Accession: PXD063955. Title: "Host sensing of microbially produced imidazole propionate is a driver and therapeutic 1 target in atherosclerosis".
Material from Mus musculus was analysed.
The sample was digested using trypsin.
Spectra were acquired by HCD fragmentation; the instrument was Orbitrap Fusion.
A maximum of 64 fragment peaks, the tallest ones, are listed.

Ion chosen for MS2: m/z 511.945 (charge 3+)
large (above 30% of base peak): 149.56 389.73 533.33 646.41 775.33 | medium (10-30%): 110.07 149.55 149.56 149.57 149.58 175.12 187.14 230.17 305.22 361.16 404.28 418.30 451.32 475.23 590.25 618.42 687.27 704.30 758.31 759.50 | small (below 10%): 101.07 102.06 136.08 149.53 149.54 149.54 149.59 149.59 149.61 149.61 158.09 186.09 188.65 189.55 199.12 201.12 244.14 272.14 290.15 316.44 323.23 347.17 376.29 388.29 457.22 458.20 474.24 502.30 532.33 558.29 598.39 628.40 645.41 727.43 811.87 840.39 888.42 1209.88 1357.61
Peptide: (+304.21)-VEIIANDQGN(+0.98)R
How sure: 95%
Next best: none found
Modified residues: a TMTpro tag on the N-terminus and deamidation on N10 | Elemental formula: C58[13C]7H109N17[15N]2O23
Peak annotations:
101.07	immonium Q
102.06	immonium E
158.09	y1-NH3
175.12	y1
186.09	internal AN
272.14	y2-H2O
290.15	y2
305.22	cleaved tag
347.17	y3
376.29	a1
404.28	b1
457.22	y4-H2O
458.20	y4-NH3
475.23	y4
533.33	b2
590.25	y5
618.42	a3
628.40	b3-H2O
646.41	b3
687.27	y6-NH3
704.30	y6
758.31	y7-NH3
759.50	b4
775.33	y7
888.42	y8